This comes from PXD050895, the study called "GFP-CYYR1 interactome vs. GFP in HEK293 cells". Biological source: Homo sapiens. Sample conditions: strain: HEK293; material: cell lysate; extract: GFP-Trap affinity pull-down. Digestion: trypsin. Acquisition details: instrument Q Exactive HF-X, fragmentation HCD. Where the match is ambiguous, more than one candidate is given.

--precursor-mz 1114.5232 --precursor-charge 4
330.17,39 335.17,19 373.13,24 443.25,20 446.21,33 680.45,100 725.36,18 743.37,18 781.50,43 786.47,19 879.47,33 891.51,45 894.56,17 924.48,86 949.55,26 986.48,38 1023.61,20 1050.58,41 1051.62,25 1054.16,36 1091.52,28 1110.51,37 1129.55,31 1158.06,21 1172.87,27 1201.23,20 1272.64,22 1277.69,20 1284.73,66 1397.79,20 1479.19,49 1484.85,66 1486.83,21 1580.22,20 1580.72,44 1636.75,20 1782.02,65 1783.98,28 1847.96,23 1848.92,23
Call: GYFNEELSEILSDPSDDTKGFFDPN(deam)TEENLTYLQLKER
Confidence: very low
Close rivals: GYFNEELSEILSDPSDDTKGFFDPNTEEN(deam)LTYLQLKER (very low)
Same sequence; the site is what is uncertain.
Marked peaks for the first candidate: y6 at 786.47 | y7 at 949.55 | y8 at 1050.58 | y27^3 at 1054.16 | y18^2 at 1129.55 | y19^2 at 1158.06 | y21^2 at 1272.64 | y27^2 at 1580.72 | y15 at 1848.92